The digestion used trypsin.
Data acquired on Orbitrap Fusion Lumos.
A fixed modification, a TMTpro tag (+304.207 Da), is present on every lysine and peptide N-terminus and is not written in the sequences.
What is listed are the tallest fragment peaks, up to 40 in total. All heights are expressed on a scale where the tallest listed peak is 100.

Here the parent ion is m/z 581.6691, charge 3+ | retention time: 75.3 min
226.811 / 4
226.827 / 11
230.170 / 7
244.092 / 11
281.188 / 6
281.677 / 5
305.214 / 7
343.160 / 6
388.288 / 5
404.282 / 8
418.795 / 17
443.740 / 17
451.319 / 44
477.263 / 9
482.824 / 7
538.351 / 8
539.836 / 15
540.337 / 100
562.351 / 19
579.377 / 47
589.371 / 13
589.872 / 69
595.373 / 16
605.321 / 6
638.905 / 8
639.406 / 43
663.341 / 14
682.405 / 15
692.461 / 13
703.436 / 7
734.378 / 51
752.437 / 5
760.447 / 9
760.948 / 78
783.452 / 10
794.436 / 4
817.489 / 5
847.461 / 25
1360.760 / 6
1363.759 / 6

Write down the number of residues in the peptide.
Peptide length = 11 residues.

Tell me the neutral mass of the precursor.
1741.985 Da, found by subtracting 1.00728 from the m/z and multiplying the difference by 3.

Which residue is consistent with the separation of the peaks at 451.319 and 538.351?
Subtraction gives 87.032, which matches the residue mass of serine (S) (87.032).

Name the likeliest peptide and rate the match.
GDWALLTSGSK (99%)

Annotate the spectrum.
305.214 -> cleaved tag; 451.319 -> y1; 477.263 -> b2; 538.351 -> y2; 595.373 -> y3; 663.341 -> b3; 682.405 -> y4; 734.378 -> b4; 783.452 -> y5; 847.461 -> b5; 1363.759 -> y10-H2O

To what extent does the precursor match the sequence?
Taking 581.6693 as the calculated m/z, the error equals -0.3 ppm.

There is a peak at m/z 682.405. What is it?
That peak, m/z 682.405, is y4: the last 4 residues (SGSK), charge 1+.

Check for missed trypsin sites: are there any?
No.